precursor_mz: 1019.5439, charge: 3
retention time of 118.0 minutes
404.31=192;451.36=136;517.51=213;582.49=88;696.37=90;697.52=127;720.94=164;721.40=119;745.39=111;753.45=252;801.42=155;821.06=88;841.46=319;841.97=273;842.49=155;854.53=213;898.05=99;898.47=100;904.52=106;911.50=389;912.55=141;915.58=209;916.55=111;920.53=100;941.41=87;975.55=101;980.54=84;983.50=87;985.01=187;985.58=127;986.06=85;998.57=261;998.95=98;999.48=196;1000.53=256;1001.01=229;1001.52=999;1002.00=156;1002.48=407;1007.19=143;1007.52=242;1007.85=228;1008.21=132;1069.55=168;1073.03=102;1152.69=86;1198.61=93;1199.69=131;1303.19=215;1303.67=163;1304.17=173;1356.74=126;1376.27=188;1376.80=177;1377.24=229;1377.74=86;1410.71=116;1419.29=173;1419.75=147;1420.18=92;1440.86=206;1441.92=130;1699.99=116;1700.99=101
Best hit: no confident match

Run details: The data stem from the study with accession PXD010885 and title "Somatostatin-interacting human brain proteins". The sample under study is from Homo sapiens. The sample: material: brain frontal lobe extract; clinical group: non-dementia postmortem; extract: streptavidin affinity capture eluate with biotinylated somatostatin peptide baits; mixed baits: SST28, SST14, SST14Δ7–10 control. The proteins had been digested by trypsin. Fragmentation by CID; spectra measured on Orbitrap Fusion ETD. Fragments were measured at unit resolution, so match them within 0.5 m/z.